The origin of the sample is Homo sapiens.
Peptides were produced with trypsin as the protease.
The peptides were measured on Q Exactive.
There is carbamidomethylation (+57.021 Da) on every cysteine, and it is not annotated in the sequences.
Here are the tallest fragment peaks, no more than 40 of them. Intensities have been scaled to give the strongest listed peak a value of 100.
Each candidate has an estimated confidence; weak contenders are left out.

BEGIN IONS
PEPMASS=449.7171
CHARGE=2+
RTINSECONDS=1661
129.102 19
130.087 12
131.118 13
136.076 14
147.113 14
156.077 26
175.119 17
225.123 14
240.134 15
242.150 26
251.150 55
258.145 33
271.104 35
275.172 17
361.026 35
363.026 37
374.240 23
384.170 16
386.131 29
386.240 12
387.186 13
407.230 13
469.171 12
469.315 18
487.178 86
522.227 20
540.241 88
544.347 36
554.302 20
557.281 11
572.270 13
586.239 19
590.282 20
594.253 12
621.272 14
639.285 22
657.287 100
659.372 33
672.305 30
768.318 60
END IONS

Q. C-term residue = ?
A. It is histidine (H).

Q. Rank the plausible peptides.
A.
  LQAVTDDH (0.99)

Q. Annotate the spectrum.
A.
y_6: 657.287
y_4: 487.178
y_7-NH3: 768.318
y_2: 271.104
y_3: 386.131
y_1: 156.077
b_2: 242.150
y_7-H2O²⁺: 384.170
b_2-NH3: 225.123
internal AVTD: 387.186
y_4-H2O: 469.171

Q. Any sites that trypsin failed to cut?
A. No.